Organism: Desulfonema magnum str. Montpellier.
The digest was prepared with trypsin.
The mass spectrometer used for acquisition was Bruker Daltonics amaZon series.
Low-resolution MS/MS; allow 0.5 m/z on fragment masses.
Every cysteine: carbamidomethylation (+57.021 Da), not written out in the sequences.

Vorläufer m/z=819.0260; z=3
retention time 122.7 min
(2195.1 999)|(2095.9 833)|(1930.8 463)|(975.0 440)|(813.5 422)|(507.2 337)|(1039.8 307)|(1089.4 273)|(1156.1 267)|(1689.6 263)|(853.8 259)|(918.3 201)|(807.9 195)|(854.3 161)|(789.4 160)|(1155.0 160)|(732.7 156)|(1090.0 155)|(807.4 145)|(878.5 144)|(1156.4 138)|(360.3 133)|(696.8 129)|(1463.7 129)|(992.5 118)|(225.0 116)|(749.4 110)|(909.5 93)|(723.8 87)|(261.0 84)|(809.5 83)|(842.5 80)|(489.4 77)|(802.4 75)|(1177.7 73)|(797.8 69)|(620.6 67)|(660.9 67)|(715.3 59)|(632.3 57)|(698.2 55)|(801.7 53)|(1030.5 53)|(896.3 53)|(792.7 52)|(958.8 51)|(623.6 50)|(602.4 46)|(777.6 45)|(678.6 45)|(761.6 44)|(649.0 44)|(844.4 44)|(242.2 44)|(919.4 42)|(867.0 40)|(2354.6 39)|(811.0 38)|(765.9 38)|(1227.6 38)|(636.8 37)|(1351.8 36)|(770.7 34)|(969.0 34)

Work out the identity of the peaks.
261.0  y2 +NK
360.3  y3 +V
507.2  y4 +F
620.6  y5 +L
749.4  y6 +E
878.5  y7 +E
992.5  y8 +N
770.7  y13 2+
844.4  b7
632.3  b11 2+
696.8  b12 2+ +E
1463.7  b13 +A
732.7  b13 2+
789.4  b14 2+ +N
853.8  b15 2+ +E
918.3  b16 2+ +E
975.0  b17 2+ +L
2095.9  b18 +F
2195.1  b19 +V
1155.0  b20 2+ +N
489.4  y4-H2O
602.4  y5-H2O
909.5  b16-H2O 2+
1930.8  b17-H2O
1039.8  b18-H2O 2+
723.8  b13-H2O 2+ or b13-NH3 2+
1089.4  b19-NH3 2+ or b19-H2O 2+
813.5  precursor-H2O 3+

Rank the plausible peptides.
* ADDEHLYANFSEANEELFVNK: 99%